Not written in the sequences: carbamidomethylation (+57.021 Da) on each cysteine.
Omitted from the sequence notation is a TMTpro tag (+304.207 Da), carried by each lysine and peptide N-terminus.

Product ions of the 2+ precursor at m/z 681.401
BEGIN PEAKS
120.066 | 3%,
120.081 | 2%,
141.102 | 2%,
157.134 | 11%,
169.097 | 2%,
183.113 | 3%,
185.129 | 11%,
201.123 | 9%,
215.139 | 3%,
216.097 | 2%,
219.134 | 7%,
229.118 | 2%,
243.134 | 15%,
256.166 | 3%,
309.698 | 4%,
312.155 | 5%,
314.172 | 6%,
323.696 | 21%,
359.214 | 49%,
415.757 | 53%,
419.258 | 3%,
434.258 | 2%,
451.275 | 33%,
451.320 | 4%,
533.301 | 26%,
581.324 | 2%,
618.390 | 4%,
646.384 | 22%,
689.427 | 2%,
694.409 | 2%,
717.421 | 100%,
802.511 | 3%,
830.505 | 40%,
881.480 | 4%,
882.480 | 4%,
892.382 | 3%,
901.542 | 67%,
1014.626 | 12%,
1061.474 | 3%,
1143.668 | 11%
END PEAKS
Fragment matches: y1 +T (120.07) | y2 +V (219.13) | b1 +N (419.26) | b2 +N (533.30) | b3 +I (646.38) | b4 +A (717.42) | b5 +L (830.51) | b6 +A (901.54) | b7 +L (1014.63) | b8 +E (1143.67) | y2-H2O (201.12) | a3 (618.39) | a4 (689.43) | a5 (802.51) | IA-CO internal (157.13) | IA internal (185.13) | LE-CO internal (215.14) | EV internal (229.12) | LE internal (243.13) | ALA internal (256.17) | ALE internal (314.17)
Putative IDs:
1. NNIALALEVT | confident, 99%
PTMs: only the fixed ones
Molecular formula: C54[13C]7H105N13[15N]2O19
Monoisotopic mass: 1360.7887 Da
Bond coverage: 9 of 9
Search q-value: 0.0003
Species: Mus musculus
Stretches of unproven order: none

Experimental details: Organism of origin: Mus musculus. Experimental condition: extract: streptavidin-enriched biotinylated proteins; fraction: fraction 5. Proteolytic enzyme: trypsin. Dissociation method: HCD.